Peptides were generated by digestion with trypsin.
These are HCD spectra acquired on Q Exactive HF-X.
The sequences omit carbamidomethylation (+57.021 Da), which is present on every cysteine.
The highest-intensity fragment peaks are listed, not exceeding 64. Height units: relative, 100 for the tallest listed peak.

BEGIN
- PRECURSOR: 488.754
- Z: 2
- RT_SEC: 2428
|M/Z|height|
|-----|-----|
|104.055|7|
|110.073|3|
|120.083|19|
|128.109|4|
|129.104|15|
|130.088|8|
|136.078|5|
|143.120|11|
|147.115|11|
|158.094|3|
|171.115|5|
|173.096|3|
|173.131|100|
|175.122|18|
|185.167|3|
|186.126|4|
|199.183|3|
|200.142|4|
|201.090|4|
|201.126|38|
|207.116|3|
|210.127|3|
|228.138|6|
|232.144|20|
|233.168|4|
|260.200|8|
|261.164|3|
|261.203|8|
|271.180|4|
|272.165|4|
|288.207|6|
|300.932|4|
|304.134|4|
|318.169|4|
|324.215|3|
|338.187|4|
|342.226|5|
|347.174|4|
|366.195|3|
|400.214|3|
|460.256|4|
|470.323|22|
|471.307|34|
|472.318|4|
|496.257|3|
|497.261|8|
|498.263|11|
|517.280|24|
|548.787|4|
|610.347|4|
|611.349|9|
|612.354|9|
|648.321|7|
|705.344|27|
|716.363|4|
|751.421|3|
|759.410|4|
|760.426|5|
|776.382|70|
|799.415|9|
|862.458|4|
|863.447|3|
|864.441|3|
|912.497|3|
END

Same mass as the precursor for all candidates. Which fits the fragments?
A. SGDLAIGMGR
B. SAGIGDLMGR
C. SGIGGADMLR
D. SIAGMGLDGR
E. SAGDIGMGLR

Candidate D, SIAGMGLDGR.

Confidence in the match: 99%
Peak labels: 173.131 a2, 776.382 y8, 201.126 b2, 705.344 y7, 517.280 y5, 232.144 y2, 175.122 y1, 143.120 int. GL-CO, 104.055 imm. M, 648.321 y6, 171.115 int. GL, 460.256 y4, 272.165 b3, 347.174 y3, 158.094 y1-NH3